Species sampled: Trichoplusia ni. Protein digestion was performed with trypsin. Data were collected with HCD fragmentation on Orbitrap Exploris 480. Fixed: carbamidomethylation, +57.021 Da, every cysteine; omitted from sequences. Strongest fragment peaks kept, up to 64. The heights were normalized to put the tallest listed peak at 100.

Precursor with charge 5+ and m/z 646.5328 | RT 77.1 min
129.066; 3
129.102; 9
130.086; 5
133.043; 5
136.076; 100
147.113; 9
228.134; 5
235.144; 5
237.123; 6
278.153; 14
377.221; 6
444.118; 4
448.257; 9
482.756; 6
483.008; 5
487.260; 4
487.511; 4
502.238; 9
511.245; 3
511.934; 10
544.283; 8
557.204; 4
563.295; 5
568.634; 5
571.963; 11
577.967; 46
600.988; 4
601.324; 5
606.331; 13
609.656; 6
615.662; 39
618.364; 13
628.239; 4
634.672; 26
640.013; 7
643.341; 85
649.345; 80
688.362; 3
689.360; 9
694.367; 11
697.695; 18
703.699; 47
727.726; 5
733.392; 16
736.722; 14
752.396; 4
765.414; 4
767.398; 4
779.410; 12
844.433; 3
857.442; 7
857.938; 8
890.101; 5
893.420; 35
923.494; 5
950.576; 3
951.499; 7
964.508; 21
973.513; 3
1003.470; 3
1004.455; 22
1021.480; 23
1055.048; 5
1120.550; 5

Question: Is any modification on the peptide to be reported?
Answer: Yes. On the peptide: acetylation on the N-terminus.

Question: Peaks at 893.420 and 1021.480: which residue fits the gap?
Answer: The gap equals 128.060 and corresponds to glutamine (Q), which has a residue mass of 128.059.

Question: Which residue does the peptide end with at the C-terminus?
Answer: Lysine, symbol K.

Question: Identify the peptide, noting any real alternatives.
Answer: [Acetyl]-ANRGGPARRVPETEPTITYVQCDGLAVMK
Confidence: secure, 99%

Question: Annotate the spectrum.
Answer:
ion	m/z
y1	147.113
y2	278.153
y3	377.221
y4	448.257
y6	618.364
y7	733.392
y8	893.420
y9	1021.480
y9++	511.245
y10	1120.550
b14++	767.398
b14+++	511.934
b15+++	544.283
b16+++	577.967
b17+++	615.662
b18++	973.513
b18+++	649.345
b19++	1055.048
b19+++	703.699
b20+++	736.722
b21+++	779.410
b24+++	890.101
y1-H2O	129.102
y1-NH3	130.086
y9-H2O	1003.470
y9-NH3	1004.455
y9-H2O++	502.238
b12-H2O++	643.341
b13-NH3++	694.367
b16-H2O++	857.442
b16-NH3++	857.938
b18-H2O++	964.508
internal VQ	228.134
immonium C(cam)	133.043
immonium Y	136.076

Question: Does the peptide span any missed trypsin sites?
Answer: Missed after R3, R8 and R9; count 3.

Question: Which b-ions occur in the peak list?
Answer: b14, b15, b16, b17, b18, b19, b20, b21 and b24.